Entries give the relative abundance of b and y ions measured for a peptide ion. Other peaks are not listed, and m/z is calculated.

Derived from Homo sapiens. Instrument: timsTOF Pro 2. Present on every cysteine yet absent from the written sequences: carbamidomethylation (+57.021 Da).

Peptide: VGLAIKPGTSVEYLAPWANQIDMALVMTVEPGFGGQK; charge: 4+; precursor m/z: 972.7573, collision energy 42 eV
345.682 ... 65.28 y7(2+) / 454.302 ... 48.41 b5 / 536.283 ... 21.01 y5 / 575.782 ... 39.72 y11(2+) /
576.835 ... 56.15 b12(2+) / 582.397 ... 25.56 b6 / 593.304 ... 23.29 y6 / 658.366 ... 48.41 b13(2+) /
690.357 ... 100.00 y7 / 714.909 ... 94.04 b14(2+) / 736.472 ... 49.78 b8 / 750.427 ... 55.27 b15(2+) /
819.400 ... 34.25 y8 / 837.519 ... 35.62 b9 / 891.993 ... 38.35 b17(2+) / 918.468 ... 34.25 y9 /
924.551 ... 11.87 b10 / 927.512 ... 26.49 b18(2+) / 1019.516 ... 46.12 y10 / 1048.562 ... 52.98 b20(2+) /
1150.556 ... 34.69 y11 / 1152.662 ... 28.32 b12 / 1195.088 ... 63.04 y22(2+) / 1230.606 ... 24.21 y23(2+) /
1249.625 ... 39.72 y12 / 1315.726 ... 56.64 b13 / 1368.680 ... 26.03 y25(2+) / 1499.847 ... 16.44 b15

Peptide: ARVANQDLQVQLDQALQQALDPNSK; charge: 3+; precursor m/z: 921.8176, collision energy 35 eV
348.188 ... 64.26 y3 / 445.241 ... 71.53 y4 / 500.757 ... 94.87 y9(2+) / 560.267 ... 41.60 y5 /
612.328 ... 91.99 b11(2+) / 668.870 ... 91.26 b12(2+) / 673.352 ... 96.34 y6 / 726.384 ... 89.06 b13(2+) /
744.389 ... 81.01 y7 / 755.379 ... 35.03 b7 / 770.902 ... 73.00 y14(2+) / 790.413 ... 84.67 b14(2+) /
825.932 ... 68.60 b15(2+) / 834.931 ... 53.27 y15(2+) / 868.464 ... 52.54 b8 / 872.447 ... 48.17 y8 /
882.474 ... 59.86 b16(2+) / 946.503 ... 100.00 b17(2+) / 996.522 ... 29.20 b9 / 1000.506 ... 50.34 y9 /
1010.532 ... 57.67 b18(2+) / 1046.051 ... 76.66 b19(2+) / 1095.591 ... 24.82 b10 / 1102.593 ... 51.07 b20(2+) /
1113.590 ... 75.20 y10 / 1160.106 ... 69.34 b21(2+) / 1208.633 ... 26.27 b22(2+) / 1265.654 ... 86.13 b23(2+) /
1451.760 ... 31.40 b13

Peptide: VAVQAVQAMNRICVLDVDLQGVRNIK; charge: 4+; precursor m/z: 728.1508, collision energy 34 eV
270.181 ... 90.97 b3 / 398.240 ... 61.67 b4 / 464.290 ... 100.00 y8(2+) / 469.277 ... 88.72 b5 /
521.804 ... 69.92 y9(2+) / 568.345 ... 68.41 b6 / 571.338 ... 89.45 y10(2+) / 628.852 ... 72.17 y11(2+) /
685.394 ... 16.54 y12(2+) / 686.431 ... 81.20 y6 / 696.404 ... 68.41 b7 / 767.441 ... 66.89 b8 /
814.489 ... 48.88 y7 / 814.943 ... 76.71 y14(2+) / 871.485 ... 69.19 y15(2+) / 927.573 ... 40.60 y8 /
949.536 ... 42.11 y16(2+) / 1042.600 ... 6.77 y9 / 1072.077 ... 100.00 y18(2+) / 1107.596 ... 52.64 y19(2+) /
1141.669 ... 79.69 y10 / 1171.625 ... 64.65 y20(2+) / 1256.678 ... 56.40 y22(2+) / 1369.780 ... 33.08 y12

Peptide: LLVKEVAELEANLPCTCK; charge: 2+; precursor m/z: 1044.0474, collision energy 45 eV
454.339 ... 60.01 b4 / 583.381 ... 80.91 b5 / 665.275 ... 71.83 y5 / 778.359 ... 59.08 y6 /
995.614 ... 100.00 b9 / 1124.656 ... 71.83 b10 / 1195.693 ... 72.71 b11 / 1205.565 ... 50.00 y10 /
1309.736 ... 17.27 b12

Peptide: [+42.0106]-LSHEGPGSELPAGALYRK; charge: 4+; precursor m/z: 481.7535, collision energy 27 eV
255.121 ... 73.63 b4(2+) / 325.703 ... 70.07 y5(2+) / 354.214 ... 100.00 y6(2+) / 389.732 ... 70.65 y7(2+) /
404.185 ... 44.31 b8(2+) / 438.259 ... 93.41 y8(2+) / 466.277 ... 38.33 y3 / 494.801 ... 72.46 y9(2+) /
525.249 ... 15.56 b10(2+) / 579.361 ... 44.31 y4 / 631.349 ... 43.12 y12(2+) / 650.398 ... 56.30 y5 /
673.323 ... 49.10 b14(2+) / 707.420 ... 77.83 y6 / 772.907 ... 57.47 y15(2+) / 778.457 ... 67.09 y7 /
811.396 ... 40.72 b16(2+) / 875.510 ... 37.13 y8 / 1261.690 ... 37.72 y12

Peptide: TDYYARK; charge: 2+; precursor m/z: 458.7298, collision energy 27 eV
303.214 ... 40.48 y2 / 374.251 ... 47.75 y3 / 380.145 ... 26.98 b3 / 537.314 ... 80.96 y4 /
700.378 ... 100.00 y5 / 770.347 ... 41.53 b6 / 815.405 ... 68.51 y6

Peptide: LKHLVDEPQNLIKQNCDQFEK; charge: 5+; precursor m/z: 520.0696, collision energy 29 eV
276.145 ... 27.27 y4(2+) / 276.155 ... 58.64 y2 / 296.202 ... 43.58 b5(2+) / 353.716 ... 58.30 b6(2+) /
379.245 ... 23.51 b3 / 418.237 ... 100.00 b7(2+) / 423.224 ... 38.23 y3 / 466.764 ... 32.59 b8(2+) /
492.329 ... 39.50 b4 / 530.793 ... 38.23 b9(2+) / 551.282 ... 20.37 y4 / 587.814 ... 33.23 b10(2+) /
591.398 ... 20.69 b5 / 598.772 ... 71.78 y9(2+) / 644.356 ... 28.52 b11(2+) / 655.314 ... 31.35 y10(2+) /
666.309 ... 30.40 y5 / 700.898 ... 28.22 b12(2+) / 706.425 ... 41.70 b6 / 711.856 ... 33.23 y11(2+) /
768.877 ... 15.05 y12(2+) / 826.340 ... 2.82 y6 / 835.467 ... 64.26 b7 / 885.997 ... 2.82 b15(2+) /
940.383 ... 23.51 y7 / 1023.525 ... 48.58 b17(2+) / 1060.579 ... 29.15 b9 / 1068.442 ... 26.95 y8 /
1174.621 ... 15.99 b10 / 1196.536 ... 23.19 y9 / 1422.705 ... 2.82 y11

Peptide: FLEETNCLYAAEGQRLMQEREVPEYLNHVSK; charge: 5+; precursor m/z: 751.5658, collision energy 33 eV
261.160 ... 67.63 b2 / 390.202 ... 79.83 b3 / 430.735 ... 84.18 y7(2+) / 470.272 ... 56.10 y4 /
519.245 ... 69.04 b4 / 584.315 ... 38.13 y5 / 620.293 ... 37.40 b5 / 697.399 ... 46.75 y6 /
734.336 ... 38.84 b6 / 860.462 ... 46.75 y7 / 894.366 ... 45.31 b7 / 1007.450 ... 100.00 b8 /
1142.522 ... 37.40 b19(2+) / 1157.092 ... 87.06 y19(2+)

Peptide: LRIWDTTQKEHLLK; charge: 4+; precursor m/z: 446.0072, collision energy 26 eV
270.192 ... 74.85 b2 / 342.695 ... 76.12 b5(2+) / 373.281 ... 64.50 y3 / 383.277 ... 39.99 b3 /
384.242 ... 50.34 y6(2+) / 498.795 ... 100.00 y8(2+) / 510.340 ... 61.28 y4 / 549.319 ... 83.20 y9(2+) /
606.833 ... 70.31 y10(2+) / 636.341 ... 38.72 b10(2+) / 639.382 ... 70.31 y5 / 684.383 ... 43.87 b5 /
704.870 ... 46.46 b11(2+) / 761.412 ... 70.31 b12(2+) / 767.477 ... 29.69 y6 / 785.430 ... 67.72 b6 /
1014.537 ... 61.28 b8

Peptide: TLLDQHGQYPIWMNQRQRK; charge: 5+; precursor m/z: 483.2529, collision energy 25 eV
447.227 ... 66.06 b8(2+) / 480.761 ... 73.58 y7(2+) / 573.801 ... 100.00 y8(2+) / 577.285 ... 25.56 b10(2+) /
630.343 ... 56.84 y9(2+) / 678.870 ... 49.78 y10(2+) / 708.367 ... 44.92 b6 / 792.387 ... 68.70 b13(2+) /
824.430 ... 29.96 y12(2+) / 849.409 ... 37.01 b14(2+) / 893.448 ... 23.79 b8 / 991.489 ... 21.14 b16(2+)

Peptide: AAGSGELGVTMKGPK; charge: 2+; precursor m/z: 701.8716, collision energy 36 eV
244.166 ... 44.14 y2 / 301.187 ... 23.45 y3 / 344.156 ... 42.75 b5 / 429.282 ... 30.35 y4 /
473.199 ... 52.39 b6 / 560.323 ... 39.31 y5 / 586.283 ... 57.23 b7 / 643.305 ... 35.86 b8 /
661.370 ... 58.64 y6 / 760.439 ... 66.89 y7 / 817.460 ... 100.00 y8 / 843.421 ... 55.86 b10 /
930.544 ... 72.41 y9 / 1059.587 ... 47.58 y10 / 1116.608 ... 34.47 y11 / 1203.640 ... 57.23 y12 /
1260.662 ... 45.51 y13

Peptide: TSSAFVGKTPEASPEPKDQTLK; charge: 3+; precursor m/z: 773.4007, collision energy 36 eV
276.119 ... 38.33 b3 / 347.156 ... 45.56 b4 / 361.245 ... 68.31 y3 / 415.243 ... 70.02 y7(2+) /
488.759 ... 68.90 b10(2+) / 489.303 ... 75.00 y4 / 494.225 ... 25.56 b5 / 528.290 ... 71.09 y9(2+) /
571.806 ... 61.67 y10(2+) / 588.798 ... 77.78 b12(2+) / 593.293 ... 31.10 b6 / 604.330 ... 31.10 y5 /
607.325 ... 100.00 y11(2+) / 632.314 ... 61.67 b13(2+) / 650.314 ... 72.75 b7 / 720.372 ... 48.88 y13(2+) /
732.425 ... 46.12 y6 / 745.362 ... 37.23 b15(2+) / 770.896 ... 71.68 y14(2+) / 778.409 ... 33.89 b8 /
829.478 ... 56.10 y7 / 863.455 ... 51.12 y16(2+) / 879.457 ... 91.11 b9 / 912.989 ... 89.45 y17(2+) /
958.520 ... 37.23 y8 / 986.523 ... 15.00 y18(2+) / 1022.042 ... 75.54 y19(2+) / 1055.573 ... 31.67 y9 /
1065.557 ... 71.09 y20(2+) / 1105.552 ... 50.00 b11 / 1142.605 ... 31.10 y10 / 1176.589 ... 17.77 b12 /
1213.642 ... 36.11 y11 / 1263.622 ... 5.55 b13 / 1439.738 ... 30.57 y13 / 1489.717 ... 5.00 b15